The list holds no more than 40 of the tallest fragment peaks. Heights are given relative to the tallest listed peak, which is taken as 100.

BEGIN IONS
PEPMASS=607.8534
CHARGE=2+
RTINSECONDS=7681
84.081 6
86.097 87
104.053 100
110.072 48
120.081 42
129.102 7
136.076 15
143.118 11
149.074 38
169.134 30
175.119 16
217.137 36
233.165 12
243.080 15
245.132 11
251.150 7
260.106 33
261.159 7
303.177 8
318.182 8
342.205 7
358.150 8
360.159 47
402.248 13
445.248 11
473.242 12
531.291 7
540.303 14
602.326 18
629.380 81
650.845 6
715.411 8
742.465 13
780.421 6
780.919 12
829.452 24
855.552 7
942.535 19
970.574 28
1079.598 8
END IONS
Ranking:
#1 IMDLIPIMLR (99%)
Mods: none | Chemical formula: C55H99N13O13S2 | Calculated mass: 1213.6927 Da | Precursor mass error: -0.3 ppm | Intensity explained: 52% | Bonds covered: 5 of 9 | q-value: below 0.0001 | From protein: ABC1 atypical kinase-like domain-containing protein (NEMVEDRAFT_v1g110027, A7S9I4) | Order not fixed by the main ion series: I1-M2, P6-L9
Labelled peaks: y1 175.119 | y5 629.380 | y6 742.465 | y7 855.552 | y8 970.574 | b2 245.132 | b3 360.159 | b4 473.242 | a2 217.137 | a4 445.248 | DLI internal 342.205 | immonium L/I 86.097 | immonium M 104.053
Likely interfering peptide: MQFLGYHLNIAEVGAR, charge 3, m/z 606.98; its peaks: b2 260.106 | y3 303.177 | y4 402.248 | y5 531.291 | y6 602.326 | y7 715.411 | y8 829.452 | y9 942.535 | y10 1079.598

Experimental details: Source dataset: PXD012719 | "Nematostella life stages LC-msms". Taxon: Nematostella vectensis. The protein sample was treated with trypsin for digestion. Which instrument and fragmentation? Q Exactive and HCD.